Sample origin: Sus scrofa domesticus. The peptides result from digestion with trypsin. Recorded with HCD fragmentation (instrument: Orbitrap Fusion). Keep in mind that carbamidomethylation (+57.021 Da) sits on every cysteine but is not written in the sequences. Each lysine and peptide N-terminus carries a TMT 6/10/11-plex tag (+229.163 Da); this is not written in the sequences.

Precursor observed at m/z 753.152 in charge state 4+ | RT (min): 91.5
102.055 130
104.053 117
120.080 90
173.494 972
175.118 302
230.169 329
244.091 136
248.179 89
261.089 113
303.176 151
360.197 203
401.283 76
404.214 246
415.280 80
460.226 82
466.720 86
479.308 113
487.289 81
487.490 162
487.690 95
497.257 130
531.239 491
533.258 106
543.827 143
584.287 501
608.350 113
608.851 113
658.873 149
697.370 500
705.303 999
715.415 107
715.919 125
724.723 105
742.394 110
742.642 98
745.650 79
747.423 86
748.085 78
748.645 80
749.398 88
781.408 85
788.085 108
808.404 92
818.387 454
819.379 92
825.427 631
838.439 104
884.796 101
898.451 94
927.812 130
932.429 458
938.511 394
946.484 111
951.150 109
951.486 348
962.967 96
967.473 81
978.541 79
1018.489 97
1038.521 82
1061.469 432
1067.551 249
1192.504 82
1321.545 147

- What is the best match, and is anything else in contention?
  EKLQEETLQREEAESTLQSFR 0.99

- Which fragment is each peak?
  imm(E) (102.055), imm(F) (120.080), y1 (175.118), intact tag (230.169), b3 2+ (415.280), b4 2+ (479.308), b5 2+ (543.827), y10 2+ (584.287), b6 2+ (608.350), b6 2+ isotope (608.851), b7 2+ (658.873), b8 2+ (715.415), b8 2+ isotope (715.919), b14 3+ (724.723), prec-H2O 4+ (748.645), y7 (838.439), y8 (967.473), y9 (1038.521)

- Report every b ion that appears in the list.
  b3, b4, b5, b6, b7, b8 and b14.

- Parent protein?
  Vimentin (VIM, P02543), residues 187 to 207 (shared; other genes: 7).